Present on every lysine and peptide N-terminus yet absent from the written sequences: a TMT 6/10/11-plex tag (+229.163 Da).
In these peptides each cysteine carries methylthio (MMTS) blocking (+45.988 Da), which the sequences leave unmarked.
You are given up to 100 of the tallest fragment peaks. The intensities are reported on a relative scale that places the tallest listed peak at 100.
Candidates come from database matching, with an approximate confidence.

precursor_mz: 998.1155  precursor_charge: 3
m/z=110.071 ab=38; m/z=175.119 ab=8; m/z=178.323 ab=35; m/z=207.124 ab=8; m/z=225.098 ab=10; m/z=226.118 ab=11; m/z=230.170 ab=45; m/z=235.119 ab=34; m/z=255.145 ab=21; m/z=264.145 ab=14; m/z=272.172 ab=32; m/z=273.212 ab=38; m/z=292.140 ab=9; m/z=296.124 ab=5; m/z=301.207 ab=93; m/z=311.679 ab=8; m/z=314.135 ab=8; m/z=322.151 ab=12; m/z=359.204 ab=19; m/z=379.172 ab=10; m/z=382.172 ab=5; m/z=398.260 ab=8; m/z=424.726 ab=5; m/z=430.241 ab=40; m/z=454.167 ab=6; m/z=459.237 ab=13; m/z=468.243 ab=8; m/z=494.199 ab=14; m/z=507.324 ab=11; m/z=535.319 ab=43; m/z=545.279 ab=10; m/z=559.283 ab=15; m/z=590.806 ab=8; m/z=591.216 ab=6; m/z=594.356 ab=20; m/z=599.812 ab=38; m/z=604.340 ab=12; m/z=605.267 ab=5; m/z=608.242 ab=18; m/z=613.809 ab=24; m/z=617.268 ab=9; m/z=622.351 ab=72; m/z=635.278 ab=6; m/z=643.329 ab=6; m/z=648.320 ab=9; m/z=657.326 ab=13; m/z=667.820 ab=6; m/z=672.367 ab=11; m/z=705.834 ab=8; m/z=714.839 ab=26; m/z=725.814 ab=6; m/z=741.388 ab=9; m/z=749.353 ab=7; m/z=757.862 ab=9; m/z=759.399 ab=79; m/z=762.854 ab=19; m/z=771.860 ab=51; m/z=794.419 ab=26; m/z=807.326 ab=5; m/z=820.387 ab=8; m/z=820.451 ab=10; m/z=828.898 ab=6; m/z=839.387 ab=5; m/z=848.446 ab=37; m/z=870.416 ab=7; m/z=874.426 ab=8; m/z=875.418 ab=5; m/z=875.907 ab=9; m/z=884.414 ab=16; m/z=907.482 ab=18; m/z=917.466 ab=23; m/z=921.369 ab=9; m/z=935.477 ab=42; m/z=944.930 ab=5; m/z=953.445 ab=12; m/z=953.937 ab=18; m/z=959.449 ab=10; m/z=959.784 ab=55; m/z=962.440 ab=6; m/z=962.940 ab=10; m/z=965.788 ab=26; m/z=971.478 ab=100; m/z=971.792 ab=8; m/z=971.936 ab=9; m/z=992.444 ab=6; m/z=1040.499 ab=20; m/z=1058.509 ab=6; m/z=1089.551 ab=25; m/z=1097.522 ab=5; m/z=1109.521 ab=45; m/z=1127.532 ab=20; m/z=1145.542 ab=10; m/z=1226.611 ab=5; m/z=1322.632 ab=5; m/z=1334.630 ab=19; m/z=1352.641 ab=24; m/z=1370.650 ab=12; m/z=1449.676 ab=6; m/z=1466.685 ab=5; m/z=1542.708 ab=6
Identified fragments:
y1 175.119
y2 272.172
y3 359.204
y4 430.241
y5 559.283
y6 672.367
y7 759.399
y8 874.426
y9 971.478
y13^2 725.814
b1 301.207
b2 398.260
b3 535.319
b4 622.351
b4^2 311.679
b6 848.446
b6^2 424.726
b7 935.477
b7^2 468.243
b9 1089.551
b9^2 545.279
b10 1226.611
b10^2 613.809
b11^2 657.326
b12^2 714.839
b13 1542.708
b13^2 771.860
b14^2 820.387
b15^2 884.414
y2-NH3 255.145
y7-H2O 741.388
y10-H3PO4 1040.499
y11-H3PO4 1127.532
y13-H3PO4 1352.641
y14-H3PO4 1466.685
b4-H2O 604.340
b7-H2O 917.466
b7-H2O^2 459.237
b11-H2O^2 648.320
b12-H2O^2 705.834
b13-H2O^2 762.854
b15-H2O^2 875.418
b15-NH3^2 875.907
b17-H3PO4^2 962.440
a1 273.212
a3 507.324
a4 594.356
a6 820.451
a7 907.482
parent-NH3^3 992.444
int PH-CO 207.124
int HS 225.098
int PQ 226.118
int PH 235.119
int PGH 292.140
int SPE-H2O 296.124
int SPE 314.135
int PHS 322.151
int SPGH 379.172
int HSDN 454.167
int PGHSD 494.199
int PESPGH 605.267
int PGHSDN 608.242
int PHSPES 635.278
H immonium 110.071
tag ion 230.170
b17-H3PO4^2 M+1 962.940
Proposed sequence: APHSPESPGHSDNPQSS(+79.97)PDSLEASPR
Chance of being right: 0.80
Also possible: APHSPESPGHSDNPQS(+79.97)SPDSLEASPR - 0.15
Localization is not certain.
Neutral mass: 2991.325 Da

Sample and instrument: The sample derives from Mus musculus. Recorded for this sample: strain: C57BL/6J; material: quadriceps muscle; extract: TiO2 phosphopeptide enrichment (acetyl-lysine flow-through); sex: male; mixed groups: young, aged, aged + Corylin, pooled reference. Proteins were subjected to digestion with trypsin. The mass spectrometer was Orbitrap Fusion Lumos.